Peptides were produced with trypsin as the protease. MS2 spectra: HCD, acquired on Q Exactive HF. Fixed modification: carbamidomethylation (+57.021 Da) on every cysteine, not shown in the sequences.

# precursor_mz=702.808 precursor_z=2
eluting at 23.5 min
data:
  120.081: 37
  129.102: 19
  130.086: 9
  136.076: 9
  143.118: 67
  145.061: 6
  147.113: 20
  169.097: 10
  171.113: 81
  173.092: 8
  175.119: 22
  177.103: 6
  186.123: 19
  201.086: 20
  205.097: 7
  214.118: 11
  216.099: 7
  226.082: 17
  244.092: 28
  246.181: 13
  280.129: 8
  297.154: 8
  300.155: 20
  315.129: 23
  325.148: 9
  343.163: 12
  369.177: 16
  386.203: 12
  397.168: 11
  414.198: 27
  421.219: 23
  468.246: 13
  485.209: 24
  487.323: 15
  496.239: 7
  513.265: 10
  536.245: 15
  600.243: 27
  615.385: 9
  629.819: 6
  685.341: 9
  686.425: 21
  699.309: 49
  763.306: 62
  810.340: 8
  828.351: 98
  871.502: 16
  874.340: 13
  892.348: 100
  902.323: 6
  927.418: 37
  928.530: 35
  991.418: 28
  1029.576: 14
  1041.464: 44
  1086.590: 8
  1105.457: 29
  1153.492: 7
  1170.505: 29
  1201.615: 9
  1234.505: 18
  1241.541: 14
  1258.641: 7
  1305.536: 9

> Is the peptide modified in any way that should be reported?
Yes. Modification(s): oxidation on M10.

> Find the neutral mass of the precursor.
1403.601 Da, which is the difference m/z − 1.00728 multiplied by 2.

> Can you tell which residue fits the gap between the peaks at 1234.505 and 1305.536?
With a residue mass of 71.037, alanine (A) matches the gap of 71.031.

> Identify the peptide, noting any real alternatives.
VAENVEYDYM[Oxidation]R
Confidence: 99%

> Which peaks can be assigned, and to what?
{"y6": 892.348, "y6-CH4SO": 828.351, "b2": 171.113, "a2": 143.118, "y5": 763.306, "y5-CH4SO": 699.309, "y8-CH4SO": 1041.464, "y7-CH4SO": 927.418, "y8": 1105.457, "y9-CH4SO": 1170.505, "y7": 991.418, "int. EN": 244.092, "b4": 414.198, "y4": 600.243, "y3-CH4SO": 421.219, "int. AEN": 315.129, "y1": 175.119, "int. AE": 201.086, "b3": 300.155, "int. NV-CO": 186.123, "y9": 1234.505, "int. EN-H2O": 226.082, "y4-CH4SO": 536.245, "y10-CH4SO": 1241.541, "y6-H2O": 874.340, "a4": 386.203, "int. ENV": 343.163, "b4-NH3": 397.168, "int. NV": 214.118, "b5": 513.265, "imm Y": 136.076, "int. ENV-H2O": 325.148, "y10": 1305.536, "int. AE-CO": 173.092, "int. EN-CO": 216.099, "b5-NH3": 496.239}